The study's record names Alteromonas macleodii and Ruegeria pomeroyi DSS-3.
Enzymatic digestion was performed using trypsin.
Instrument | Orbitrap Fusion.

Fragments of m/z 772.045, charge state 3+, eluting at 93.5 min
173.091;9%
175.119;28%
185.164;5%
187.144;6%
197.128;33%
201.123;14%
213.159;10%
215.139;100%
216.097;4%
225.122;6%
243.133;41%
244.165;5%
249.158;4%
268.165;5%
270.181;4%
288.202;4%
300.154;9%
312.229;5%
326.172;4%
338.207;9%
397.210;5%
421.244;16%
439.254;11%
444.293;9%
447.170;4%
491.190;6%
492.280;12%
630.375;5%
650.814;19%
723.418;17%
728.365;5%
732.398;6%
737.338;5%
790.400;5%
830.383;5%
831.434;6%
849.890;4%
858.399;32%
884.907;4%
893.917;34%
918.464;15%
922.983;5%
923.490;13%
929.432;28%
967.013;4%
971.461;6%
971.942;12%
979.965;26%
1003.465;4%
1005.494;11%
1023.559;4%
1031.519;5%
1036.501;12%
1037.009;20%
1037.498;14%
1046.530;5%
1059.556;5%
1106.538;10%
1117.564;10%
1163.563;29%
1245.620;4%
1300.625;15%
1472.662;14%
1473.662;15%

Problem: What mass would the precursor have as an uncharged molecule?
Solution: It comes to 2313.113 Da, via (m/z − 1.00728) × 3.

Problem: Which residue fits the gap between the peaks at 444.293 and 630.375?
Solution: Measured gap 186.082 versus residue mass 186.079: a match to tryptophan (W).

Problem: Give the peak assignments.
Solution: 175.119 = y1+, 288.202 = y2+, 444.293 = y4+, 630.375 = y5+, 790.400 = y6+, 918.464 = y8+, 1005.494 = y9+, 1106.538 = y10+, 1163.563 = y11+, 1300.625 = y12+, 650.814 = y12++, 1472.662 = y14+, 858.399 = y17++, 893.917 = y18++, 929.432 = y19++, 979.965 = y20++, 1036.501 = y21++, 243.133 = b2+, 849.890 = y17-NH3++, 884.907 = y18-H2O++, 225.122 = b2-H2O+, 338.207 = b3-H2O+, 439.254 = b4-H2O+, 215.139 = a2+, 173.091 = internal TA, 185.164 = internal VI-CO, 213.159 = internal VI, 216.097 = internal AGS, 270.181 = internal GVI, 1037.009 = y21++ isotope, 1473.662 = y14+ isotope

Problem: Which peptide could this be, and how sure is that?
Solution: EILTAAGSVGDHGTSGAC[Carbamidomethyl]WGVIR (prob. 0.99)

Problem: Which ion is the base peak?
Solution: Identity of m/z 215.139: a2+ - the first 2 residues (EI), charge 1+, minus CO.

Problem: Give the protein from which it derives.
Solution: Glutamate/glutamine/aspartate/asparagine ABC transporter, permease protein (SPO0521, Q5LW22, Ruegeria pomeroyi), residues 75 to 97.